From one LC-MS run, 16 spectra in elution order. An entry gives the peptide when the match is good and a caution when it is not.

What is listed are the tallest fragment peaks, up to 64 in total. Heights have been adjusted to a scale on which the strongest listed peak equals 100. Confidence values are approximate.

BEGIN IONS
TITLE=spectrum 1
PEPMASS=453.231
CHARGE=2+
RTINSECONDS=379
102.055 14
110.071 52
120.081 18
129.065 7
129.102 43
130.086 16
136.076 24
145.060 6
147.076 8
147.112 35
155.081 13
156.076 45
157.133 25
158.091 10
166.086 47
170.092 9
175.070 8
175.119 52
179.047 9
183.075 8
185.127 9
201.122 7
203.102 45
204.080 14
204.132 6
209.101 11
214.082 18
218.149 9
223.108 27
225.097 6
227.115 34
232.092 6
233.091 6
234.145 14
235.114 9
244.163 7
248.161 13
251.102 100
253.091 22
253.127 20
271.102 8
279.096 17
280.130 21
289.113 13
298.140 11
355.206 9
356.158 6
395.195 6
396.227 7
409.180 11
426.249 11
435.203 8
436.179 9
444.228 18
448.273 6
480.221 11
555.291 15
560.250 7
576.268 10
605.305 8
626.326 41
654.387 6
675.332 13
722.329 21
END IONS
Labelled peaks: y1 147.11, y2 248.16, y4 448.27, y1-H2O 129.10, y1-NH3 130.09, b2-NH3 183.08, prec-H2O++ 444.23, imm(E) 102.06
Rank 1: QAEETVTK, probability 0.90
Residues whose order the peaks leave open: Q1-E4, T5-V6

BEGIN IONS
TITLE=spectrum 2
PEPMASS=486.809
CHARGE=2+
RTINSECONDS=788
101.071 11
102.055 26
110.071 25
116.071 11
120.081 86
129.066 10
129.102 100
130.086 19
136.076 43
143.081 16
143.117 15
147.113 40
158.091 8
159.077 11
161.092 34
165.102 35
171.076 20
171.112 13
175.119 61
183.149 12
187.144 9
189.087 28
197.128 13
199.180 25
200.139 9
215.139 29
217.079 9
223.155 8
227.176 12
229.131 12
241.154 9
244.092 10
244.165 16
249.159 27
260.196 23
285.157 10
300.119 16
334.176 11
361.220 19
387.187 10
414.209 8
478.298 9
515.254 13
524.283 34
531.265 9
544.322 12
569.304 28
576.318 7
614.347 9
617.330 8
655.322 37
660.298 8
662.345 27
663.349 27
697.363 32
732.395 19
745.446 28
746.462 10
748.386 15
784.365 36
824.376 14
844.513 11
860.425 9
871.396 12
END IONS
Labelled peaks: y1 147.11, y2 260.20, y7 745.45, y8 844.51, b6 614.35, y1-H2O 129.10, y1-NH3 130.09, prec-NH3++ 478.30, imm(E) 102.06
Rank 1: KVSEAVVLK, probability 0.90
Residues whose order the peaks leave open: S3-V6
Apparently also in the isolation window: TSEMYSVR/2 at m/z 486.72, with y1 175.12, b2 189.09, y3 361.22, y4 524.28, y5 655.32, y6 784.37, y7 871.40

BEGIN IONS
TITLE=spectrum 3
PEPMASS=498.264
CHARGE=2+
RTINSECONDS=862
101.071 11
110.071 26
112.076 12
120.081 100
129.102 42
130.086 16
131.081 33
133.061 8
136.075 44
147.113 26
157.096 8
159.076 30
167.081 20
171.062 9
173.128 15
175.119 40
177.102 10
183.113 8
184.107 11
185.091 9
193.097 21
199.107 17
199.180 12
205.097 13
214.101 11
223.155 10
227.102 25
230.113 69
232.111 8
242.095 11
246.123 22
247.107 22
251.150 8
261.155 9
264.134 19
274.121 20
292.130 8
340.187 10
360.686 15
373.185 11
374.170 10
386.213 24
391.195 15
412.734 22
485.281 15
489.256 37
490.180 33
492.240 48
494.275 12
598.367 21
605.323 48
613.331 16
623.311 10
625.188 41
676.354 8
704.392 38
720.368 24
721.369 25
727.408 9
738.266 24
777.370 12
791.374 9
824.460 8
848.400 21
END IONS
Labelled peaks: y1 175.12, y4 492.24, y6 704.39, b2 292.13, b3 391.20, b5 605.32, b2-H2O 274.12, b3-H2O 373.19, b3-NH3 374.17, a1 101.07, a2 264.13, prec-H2O++ 489.26, imm(Y) 136.08
Rank 1: QYVITSER, probability 0.99
Residues whose order the peaks leave open: Q1-Y2, S6-E7

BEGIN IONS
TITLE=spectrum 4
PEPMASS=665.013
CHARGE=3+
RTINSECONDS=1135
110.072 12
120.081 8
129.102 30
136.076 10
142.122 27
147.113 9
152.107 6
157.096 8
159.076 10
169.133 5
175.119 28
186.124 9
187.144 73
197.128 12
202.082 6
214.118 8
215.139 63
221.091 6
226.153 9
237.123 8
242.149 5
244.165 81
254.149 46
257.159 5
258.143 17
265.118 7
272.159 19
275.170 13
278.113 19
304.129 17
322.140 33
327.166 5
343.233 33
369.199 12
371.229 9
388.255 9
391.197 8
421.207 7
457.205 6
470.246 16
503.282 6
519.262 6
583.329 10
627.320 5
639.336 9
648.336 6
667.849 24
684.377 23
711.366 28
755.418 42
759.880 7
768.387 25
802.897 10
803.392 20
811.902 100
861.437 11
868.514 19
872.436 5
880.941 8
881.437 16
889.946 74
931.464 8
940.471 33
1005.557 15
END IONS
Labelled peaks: y1 175.12, y3 369.20, y4 470.25, y5 583.33, y6 684.38, y7 755.42, y9 1005.56, y9++ 503.28, y12++ 639.34, y13++ 667.85, y14++ 711.37, y15++ 768.39, y16++ 811.90, y17++ 861.44, y18++ 889.95, y19++ 940.47, y19+++ 627.32, b2 215.14, b3 272.16, b4 371.23, y15-NH3++ 759.88, y16-H2O++ 802.90, y16-NH3++ 803.39, y18-H2O++ 880.94, y18-NH3++ 881.44, y19-H2O++ 931.46, b2-H2O 197.13, b3-H2O 254.15, a2 187.14, a3 244.17, a4 343.23, int GV-CO 129.10, int GV 157.10, int TG 159.08, int SN 202.08, int TGV 258.14, imm(H) 110.07
Rank 1: ITGVSNSGGSQHLATLTGHR, probability 0.99
Residues whose order the peaks leave open: G9-Q11, H12-L13, G18-H19

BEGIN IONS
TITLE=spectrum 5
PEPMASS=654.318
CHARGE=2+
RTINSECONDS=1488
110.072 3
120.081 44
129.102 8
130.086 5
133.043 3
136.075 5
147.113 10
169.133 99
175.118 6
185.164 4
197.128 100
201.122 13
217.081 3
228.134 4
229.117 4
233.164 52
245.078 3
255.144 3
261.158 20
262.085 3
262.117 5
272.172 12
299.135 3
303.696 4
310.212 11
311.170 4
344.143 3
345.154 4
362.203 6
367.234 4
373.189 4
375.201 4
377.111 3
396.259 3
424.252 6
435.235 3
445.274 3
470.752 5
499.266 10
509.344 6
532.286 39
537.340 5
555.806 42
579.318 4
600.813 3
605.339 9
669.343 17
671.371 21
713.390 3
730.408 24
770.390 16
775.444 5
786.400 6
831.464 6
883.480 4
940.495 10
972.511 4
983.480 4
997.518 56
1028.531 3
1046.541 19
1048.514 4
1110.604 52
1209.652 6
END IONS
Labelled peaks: y1 147.11, y4 445.27, y6 671.37, y7 786.40, b2 261.16, b3 375.20, y1-H2O 129.10, y1-NH3 130.09, y9-CH4SO 983.48, a2 233.16, imm(F) 120.08
Rank 1: LFNM(+15.99)DPEANIK, probability 0.99
Residues whose order the peaks leave open: L1-F2, P6-E7, A8-I10

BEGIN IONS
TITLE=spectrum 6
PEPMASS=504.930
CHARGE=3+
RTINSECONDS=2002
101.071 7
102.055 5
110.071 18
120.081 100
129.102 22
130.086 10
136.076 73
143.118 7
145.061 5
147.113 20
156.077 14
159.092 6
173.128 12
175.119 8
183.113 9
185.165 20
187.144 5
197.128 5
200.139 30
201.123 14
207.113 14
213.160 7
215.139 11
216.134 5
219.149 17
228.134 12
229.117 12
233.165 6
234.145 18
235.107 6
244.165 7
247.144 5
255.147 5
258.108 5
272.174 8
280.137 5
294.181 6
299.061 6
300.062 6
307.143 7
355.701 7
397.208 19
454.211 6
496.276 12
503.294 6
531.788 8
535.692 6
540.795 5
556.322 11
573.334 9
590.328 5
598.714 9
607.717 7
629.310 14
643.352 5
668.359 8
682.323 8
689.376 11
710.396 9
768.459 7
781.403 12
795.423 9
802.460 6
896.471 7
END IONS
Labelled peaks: y1 175.12, y2 272.17, y5 573.33, y6 710.40, y6++ 355.70, y9++ 540.80, y10++ 590.33, y2-NH3 255.15, y9-H2O++ 531.79, a1 102.06, imm(Q) 101.07, imm(H) 110.07, imm(F) 120.08
Rank 1: EGFVEQIHSTLPR, probability 0.98
Residues whose order the peaks leave open: E1-F3, E5-I7, S9-L11

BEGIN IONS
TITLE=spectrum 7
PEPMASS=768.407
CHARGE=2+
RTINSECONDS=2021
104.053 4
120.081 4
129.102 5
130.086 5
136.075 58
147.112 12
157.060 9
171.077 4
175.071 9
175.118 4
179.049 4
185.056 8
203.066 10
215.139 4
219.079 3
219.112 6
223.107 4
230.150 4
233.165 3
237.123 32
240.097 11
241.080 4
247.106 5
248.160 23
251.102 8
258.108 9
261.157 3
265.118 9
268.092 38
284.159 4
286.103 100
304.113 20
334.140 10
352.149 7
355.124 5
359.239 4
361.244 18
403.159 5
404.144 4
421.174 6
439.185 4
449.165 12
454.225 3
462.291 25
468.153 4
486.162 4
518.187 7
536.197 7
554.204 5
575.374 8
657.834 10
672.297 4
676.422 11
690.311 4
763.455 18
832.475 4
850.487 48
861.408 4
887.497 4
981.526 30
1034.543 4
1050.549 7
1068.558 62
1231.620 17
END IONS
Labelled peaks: y1 175.12, y3 359.24, y8 887.50, y9 1034.54, b3-H2O 284.16, imm(M) 104.05
Rank 1: VTTSLM(+15.99)NSDVIAIR, probability 0.90
Residues whose order the peaks leave open: V1-L5, N7-I11, A12-I13
Apparently also in the isolation window: DSTYSMSSTLTLTK/2 at m/z 767.87, with y1 147.11, b2 203.07, y2 248.16, b3 304.11, y3 361.24, y4 462.29, y5 575.37, y6 676.42, y7 763.46, y8 850.49, y9 981.53, y10 1068.56, y11 1231.62

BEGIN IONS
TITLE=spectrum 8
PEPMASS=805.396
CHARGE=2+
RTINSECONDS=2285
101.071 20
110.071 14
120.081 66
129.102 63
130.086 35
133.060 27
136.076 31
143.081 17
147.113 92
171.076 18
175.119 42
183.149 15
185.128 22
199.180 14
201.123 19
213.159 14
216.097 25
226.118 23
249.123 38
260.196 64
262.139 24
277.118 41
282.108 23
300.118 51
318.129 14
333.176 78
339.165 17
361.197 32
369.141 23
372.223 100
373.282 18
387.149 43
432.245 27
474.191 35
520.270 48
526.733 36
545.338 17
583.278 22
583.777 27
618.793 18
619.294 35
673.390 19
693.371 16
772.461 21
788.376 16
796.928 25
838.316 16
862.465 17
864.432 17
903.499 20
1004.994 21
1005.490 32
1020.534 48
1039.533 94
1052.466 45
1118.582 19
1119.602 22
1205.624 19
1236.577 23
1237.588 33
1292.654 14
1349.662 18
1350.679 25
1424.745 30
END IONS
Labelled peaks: y1 147.11, y2 262.14, y3 333.18, y4 432.25, y5 545.34, y6 673.39, y7 772.46, y8 903.50, y10 1118.58, y11 1205.62, y12 1292.65, b3 318.13, b8 838.32, y1-H2O 129.10, y1-NH3 130.09, b3-H2O 300.12, b4-H2O 387.15, b5-H2O 474.19, imm(Q) 101.07
Rank 1: (+42.01)-SSTSSSQMVQLVADK, probability 0.90
Residues whose order the peaks leave open: S1-T3, S6-Q7
Apparently also in the isolation window: NPRPLDEDDIALLK/2 at m/z 804.93, with y2 260.20, y3 373.28, b6 693.37, b9 1052.47, b11 1236.58, b12 1349.66

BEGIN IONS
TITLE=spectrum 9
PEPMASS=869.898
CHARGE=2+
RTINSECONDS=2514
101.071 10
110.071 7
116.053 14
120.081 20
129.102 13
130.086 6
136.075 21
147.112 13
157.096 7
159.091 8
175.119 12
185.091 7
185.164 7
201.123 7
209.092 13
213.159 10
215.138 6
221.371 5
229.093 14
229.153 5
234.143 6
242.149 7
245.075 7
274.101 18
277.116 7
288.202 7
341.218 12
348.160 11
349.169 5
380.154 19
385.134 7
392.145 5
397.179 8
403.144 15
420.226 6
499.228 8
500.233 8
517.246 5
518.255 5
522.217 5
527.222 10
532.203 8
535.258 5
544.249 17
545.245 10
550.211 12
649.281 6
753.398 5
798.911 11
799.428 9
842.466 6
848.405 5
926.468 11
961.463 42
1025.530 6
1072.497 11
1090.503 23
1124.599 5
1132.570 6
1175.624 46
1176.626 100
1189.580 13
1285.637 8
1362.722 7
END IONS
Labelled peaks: y1 147.11, y3 420.23, y8 961.46, y9 1090.50, y10 1189.58, b3 274.10, b4 403.14, b5 550.21, b6 649.28, y1-H2O 129.10, y1-NH3 130.09, y9-H2O 1072.50, b4-H2O 385.13, b5-H2O 532.20, a5 522.22, int DEF 392.15, imm(F) 120.08
Rank 1: TGDEFVEPSDLEC(+57.02)LK, probability 0.99
Residues whose order the peaks leave open: T1-D3, P8-E12, C13-L14

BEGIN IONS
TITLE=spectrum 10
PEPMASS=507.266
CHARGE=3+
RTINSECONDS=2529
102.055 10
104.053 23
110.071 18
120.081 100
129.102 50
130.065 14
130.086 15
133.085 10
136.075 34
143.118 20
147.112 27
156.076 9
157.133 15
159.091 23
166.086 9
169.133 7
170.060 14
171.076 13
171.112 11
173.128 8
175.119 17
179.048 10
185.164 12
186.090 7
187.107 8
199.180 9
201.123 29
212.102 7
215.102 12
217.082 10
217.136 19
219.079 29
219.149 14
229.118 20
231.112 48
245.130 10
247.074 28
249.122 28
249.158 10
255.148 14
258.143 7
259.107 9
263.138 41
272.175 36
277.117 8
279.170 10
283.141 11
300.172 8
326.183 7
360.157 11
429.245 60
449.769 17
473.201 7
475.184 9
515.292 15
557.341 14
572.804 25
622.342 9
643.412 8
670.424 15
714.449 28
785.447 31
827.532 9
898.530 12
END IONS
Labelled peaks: y1 147.11, y4 429.25, y5 557.34, y5++ 279.17, y6 670.42, y7 785.45, y8 898.53, y8++ 449.77, y9++ 515.29, y10++ 572.80, y11++ 622.34, b2 277.12, y1-H2O 129.10, y1-NH3 130.09, y2-NH3 258.14, b2-H2O 259.11, b4-H2O 473.20, a1 102.06, a2 249.12, int PGQ 283.14, int DML 360.16, int DMLD 475.18, imm(M) 104.05, imm(F) 120.08
Rank 1: EFVDMLDLKPGQK, probability 0.99
Residues whose order the peaks leave open: E1-F2, P10-Q12

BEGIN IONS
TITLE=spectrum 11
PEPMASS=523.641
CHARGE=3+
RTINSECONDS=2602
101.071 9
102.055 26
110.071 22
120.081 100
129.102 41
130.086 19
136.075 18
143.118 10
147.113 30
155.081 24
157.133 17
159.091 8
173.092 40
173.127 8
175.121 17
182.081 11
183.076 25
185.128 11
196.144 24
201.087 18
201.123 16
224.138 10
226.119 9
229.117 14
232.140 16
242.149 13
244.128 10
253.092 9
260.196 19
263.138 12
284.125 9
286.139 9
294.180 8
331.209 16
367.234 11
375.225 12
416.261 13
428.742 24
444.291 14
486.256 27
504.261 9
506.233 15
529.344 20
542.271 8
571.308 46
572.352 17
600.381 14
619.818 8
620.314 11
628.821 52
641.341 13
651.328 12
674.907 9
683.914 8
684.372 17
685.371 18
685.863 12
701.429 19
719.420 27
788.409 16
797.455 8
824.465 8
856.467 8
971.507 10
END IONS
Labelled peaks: y1 175.12, y3 416.26, y4 529.34, y5 600.38, y6 701.43, y12++ 683.91, b6 684.37, b7 797.46, y12-H2O++ 674.91, imm(Q) 101.07
Rank 1: TTLRPDLATALQIR, probability 0.90
Residues whose order the peaks leave open: L3-D6, Q12-I13
Apparently also in the isolation window: EALDGLDHFQIVGR/3 at m/z 523.94, with b2 201.09, y2 232.14, y3 331.21, y4 444.29, y5 572.35, y6 719.42, y8 971.51

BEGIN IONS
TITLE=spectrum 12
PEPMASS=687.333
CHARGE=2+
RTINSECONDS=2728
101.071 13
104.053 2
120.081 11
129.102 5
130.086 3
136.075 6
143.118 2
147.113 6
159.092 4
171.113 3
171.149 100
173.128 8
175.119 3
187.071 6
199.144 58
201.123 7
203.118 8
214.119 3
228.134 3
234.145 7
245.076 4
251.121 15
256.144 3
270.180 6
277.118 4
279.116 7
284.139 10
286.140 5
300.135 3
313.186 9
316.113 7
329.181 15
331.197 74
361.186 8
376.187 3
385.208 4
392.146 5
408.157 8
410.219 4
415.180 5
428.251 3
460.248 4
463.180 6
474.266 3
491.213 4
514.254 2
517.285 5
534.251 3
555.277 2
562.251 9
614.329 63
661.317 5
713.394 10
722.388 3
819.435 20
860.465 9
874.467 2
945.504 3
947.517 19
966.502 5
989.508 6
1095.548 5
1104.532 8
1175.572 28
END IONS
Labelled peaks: y1 175.12, y4 460.25, y6 722.39, y7 819.44, y7++ 410.22, y8 966.50, y9 1095.55, b2 279.12, b3 408.16, a2 251.12, imm(M) 104.05, imm(F) 120.08, imm(Y) 136.08
Rank 1: FMEFPYVSPTR, probability 0.90
Residues whose order the peaks leave open: F1-M2, Y6-V7, S8-T10
Apparently also in the isolation window: VVADEFVPWPSK/2 at m/z 687.36, with y1 147.11, b2 199.14, y2 234.15, b3 270.18, y3 331.20, b4 385.21, y5 614.33, b6 661.32, y6 713.39, y7 860.47, y8 989.51, y9 1104.53, y10 1175.57

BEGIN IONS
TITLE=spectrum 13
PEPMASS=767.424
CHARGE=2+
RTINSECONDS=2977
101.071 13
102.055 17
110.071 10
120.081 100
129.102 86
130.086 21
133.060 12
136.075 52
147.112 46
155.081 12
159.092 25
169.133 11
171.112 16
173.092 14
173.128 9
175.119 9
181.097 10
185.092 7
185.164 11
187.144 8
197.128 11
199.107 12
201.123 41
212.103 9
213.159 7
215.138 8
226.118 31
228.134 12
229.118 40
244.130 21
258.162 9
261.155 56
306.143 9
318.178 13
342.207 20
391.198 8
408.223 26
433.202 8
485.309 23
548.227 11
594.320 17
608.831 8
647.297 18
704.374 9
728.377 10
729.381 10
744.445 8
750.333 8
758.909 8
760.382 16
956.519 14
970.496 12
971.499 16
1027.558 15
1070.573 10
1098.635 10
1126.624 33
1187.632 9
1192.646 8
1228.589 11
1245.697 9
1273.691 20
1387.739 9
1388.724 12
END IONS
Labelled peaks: y1 147.11, y2 261.16, y3 408.22, y10 1192.65, b2 229.12, b6 744.45, b8 956.52, b9 1027.56, b10 1126.62, b11 1273.69, b12 1387.74, y1-H2O 129.10, y1-NH3 130.09, y2-NH3 244.13, y3-NH3 391.20, a2 201.12, a10 1098.64, a11 1245.70, prec-NH3++ 758.91, int AV 171.11, imm(F) 120.08
Rank 1: DLLFVRPDAVFNK, probability 0.99
Residues whose order the peaks leave open: D1-L2, F4-R6, P7-D8

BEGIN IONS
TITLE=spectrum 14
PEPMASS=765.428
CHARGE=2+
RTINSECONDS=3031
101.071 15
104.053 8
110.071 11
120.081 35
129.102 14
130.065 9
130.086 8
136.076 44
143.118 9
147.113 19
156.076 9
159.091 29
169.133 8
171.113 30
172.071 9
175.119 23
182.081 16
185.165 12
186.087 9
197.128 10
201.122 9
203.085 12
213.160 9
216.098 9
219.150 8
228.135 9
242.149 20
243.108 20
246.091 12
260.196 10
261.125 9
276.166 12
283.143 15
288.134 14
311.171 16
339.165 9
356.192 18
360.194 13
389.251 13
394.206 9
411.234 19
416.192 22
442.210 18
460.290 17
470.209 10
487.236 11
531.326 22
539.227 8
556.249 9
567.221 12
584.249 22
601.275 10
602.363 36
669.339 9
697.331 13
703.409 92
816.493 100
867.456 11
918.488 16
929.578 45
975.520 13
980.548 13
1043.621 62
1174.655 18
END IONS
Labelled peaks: y1 175.12, y2 276.17, y3 389.25, y4 460.29, y5 531.33, y6 602.36, y7 703.41, y8 816.49, y9 929.58, y10 1043.62, y11 1174.66, b2 171.11, b3 242.15, b4 356.19, b5 487.24, b6 601.28, b4-NH3 339.17, b5-NH3 470.21, b6-NH3 584.25, b7-NH3 697.33, a2 143.12, int AN 186.09, int NL 228.14, int GAN 243.11, int NM 246.09, imm(M) 104.05
Rank 1: LGANMNLLTAAALTR, probability 0.99
Residues whose order the peaks leave open: L1-G2

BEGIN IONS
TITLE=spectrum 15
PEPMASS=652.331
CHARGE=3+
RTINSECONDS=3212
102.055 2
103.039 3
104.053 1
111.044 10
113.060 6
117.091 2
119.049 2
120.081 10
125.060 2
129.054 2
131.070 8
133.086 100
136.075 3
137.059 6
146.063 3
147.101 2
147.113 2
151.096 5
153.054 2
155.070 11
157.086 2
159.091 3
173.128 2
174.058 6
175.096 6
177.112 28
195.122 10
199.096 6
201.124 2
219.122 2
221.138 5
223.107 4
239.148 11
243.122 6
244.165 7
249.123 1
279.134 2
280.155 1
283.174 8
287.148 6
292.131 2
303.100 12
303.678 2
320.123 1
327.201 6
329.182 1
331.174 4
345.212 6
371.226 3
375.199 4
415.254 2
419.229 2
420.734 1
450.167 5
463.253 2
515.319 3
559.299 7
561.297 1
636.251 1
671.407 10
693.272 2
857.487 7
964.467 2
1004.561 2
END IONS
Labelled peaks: y5 559.30, y5++ 280.16, y9 964.47, a2 223.11, imm(M) 104.05, imm(F) 120.08, imm(Y) 136.08
Rank 1: SYTNLLDLASGNFPVMGR, probability 0.60

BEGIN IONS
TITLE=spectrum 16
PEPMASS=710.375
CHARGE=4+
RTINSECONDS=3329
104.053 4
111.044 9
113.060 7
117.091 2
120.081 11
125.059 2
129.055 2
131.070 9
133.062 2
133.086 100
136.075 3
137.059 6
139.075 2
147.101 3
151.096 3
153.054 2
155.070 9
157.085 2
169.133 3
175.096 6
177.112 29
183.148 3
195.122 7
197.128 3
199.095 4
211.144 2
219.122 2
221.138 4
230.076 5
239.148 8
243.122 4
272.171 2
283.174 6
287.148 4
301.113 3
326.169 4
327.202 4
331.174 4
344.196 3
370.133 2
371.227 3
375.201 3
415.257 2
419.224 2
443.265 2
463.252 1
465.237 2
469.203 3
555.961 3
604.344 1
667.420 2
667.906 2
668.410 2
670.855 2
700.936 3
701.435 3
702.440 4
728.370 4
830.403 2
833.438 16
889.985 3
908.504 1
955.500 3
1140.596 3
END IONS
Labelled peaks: y2 272.17, y8 908.50, y10 1140.60, y12++ 670.86, y13++ 728.37, y15++ 833.44, y15+++ 555.96, y16++ 889.99, y17++ 955.50, b2 230.08, b3 301.11, b8 830.40, b4-H2O 370.13, b5-H2O 469.20, imm(M) 104.05, imm(F) 120.08
Rank 1: NDASVPVFVMLPLDTVTMSGHLNKPR, probability 0.90
Residues whose order the peaks leave open: N1-D2, S4-F8, P12-L13, T15-V16, T17-M18, S19-K24, P25-R26

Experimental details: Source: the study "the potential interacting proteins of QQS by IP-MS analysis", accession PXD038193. The sample was prepared from Arabidopsis thaliana. Anthers at flower stages 12-15 were collected; proteins were immunoprecipitated via the FLAG or GFP tag and analysed by LC-MS/MS on an LTQ instrument. Recorded for this sample: material: anthers; time: flower stage 12-15; genotype: QQS overexpression (35S:QQS-Flag); extract: anti-FLAG immunoprecipitation. The sample was digested using trypsin. Which instrument and fragmentation? LTQ and HCD.